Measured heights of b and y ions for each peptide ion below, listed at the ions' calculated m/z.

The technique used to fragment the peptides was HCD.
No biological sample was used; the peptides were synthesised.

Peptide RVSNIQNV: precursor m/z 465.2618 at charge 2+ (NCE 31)
118.086	18	y1
232.129	19	y2
256.177	4	b2
285.672	5	b5++
343.209	4	b3
406.722	2	b7++
457.252	100	b4
570.336	55	b5
698.394	55	b6
812.437	14	b7

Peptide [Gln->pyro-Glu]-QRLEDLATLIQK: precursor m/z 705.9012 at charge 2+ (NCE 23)
147.113	57	y1
268.140	19	b2
275.171	100	y2
381.224	3	b3
388.255	40	y3
455.735	16	b8++
501.340	15	y4
510.267	14	b4
512.277	20	b9++
568.819	23	b10++
602.387	18	y5
625.294	87	b5
632.848	4	b11++
673.424	11	y6
738.378	11	b6
786.508	60	y7
809.415	19	b7
901.535	10	y8
910.463	24	b8
1023.547	57	b9
1136.631	84	b10
1143.662	9	y10
1264.690	41	b11

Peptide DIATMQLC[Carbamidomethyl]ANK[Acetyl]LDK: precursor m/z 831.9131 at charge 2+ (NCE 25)
147.113	9	y1
229.118	34	b2
262.140	32	y2
300.155	32	b3
375.224	33	y3
401.203	35	b4
659.372	36	y5
682.339	25	y11++
717.858	26	y12++
730.409	34	y6
773.386	15	b7
890.440	100	y7
1003.524	87	y8
1131.583	85	y9
1262.623	49	y10
1288.602	11	b11
1363.671	33	y11

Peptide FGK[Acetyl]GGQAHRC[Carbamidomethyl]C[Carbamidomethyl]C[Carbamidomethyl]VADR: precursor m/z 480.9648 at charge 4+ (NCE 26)
175.119	7	y1
205.097	8	b2
361.183	8	y3
375.203	10	b3
411.839	2	y9+++
435.518	2	y10+++
460.251	4	y4
487.869	3	b12+++
497.212	4	y12+++
516.219	55	y13+++
520.892	1	b13+++
548.726	8	y8++
572.921	51	y14+++
582.913	2	b15+++
591.928	100	y15+++
617.255	13	y9++
620.282	1	y5
652.774	10	y10++
716.803	1	y11++
731.300	1	b12++
745.314	4	y12++
773.825	33	y13++

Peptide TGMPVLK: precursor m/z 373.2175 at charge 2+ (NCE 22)
147.113	9	y1
159.076	25	b2
228.663	4	y4++
260.197	15	y2
290.117	8	b3
294.183	7	y5++
359.265	2	y3
456.318	100	y4
486.238	2	b5
587.359	37	y5
599.322	1	b6
644.380	65	y6

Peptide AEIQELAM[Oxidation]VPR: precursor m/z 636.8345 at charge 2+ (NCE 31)
175.119	13	y1
201.087	74	b2
272.172	48	y2
295.160	3	y5++
314.171	18	b3
351.702	2	y6++
371.240	19	y3
442.230	7	b4
480.253	8	y8++
518.276	27	y4
536.795	4	y9++
571.272	12	b5
589.313	70	y5
684.356	3	b6
702.397	62	y6
755.393	3	b7
831.439	100	y7
902.429	3	b8
959.498	54	y8
1072.582	15	y9

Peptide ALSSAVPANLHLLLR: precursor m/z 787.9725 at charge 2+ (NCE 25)
175.119	3	y1
185.128	1	b2
272.160	1	b3
430.230	16	b5
514.371	3	y4
523.827	12	y9++
529.298	16	b6
573.361	5	y10++
651.430	1	y5
652.396	1	y12++
695.912	8	y13++
949.594	1	y8
1046.647	100	y9
1061.574	1	b11
1145.715	10	y10
1216.752	3	y11
1390.817	3	y13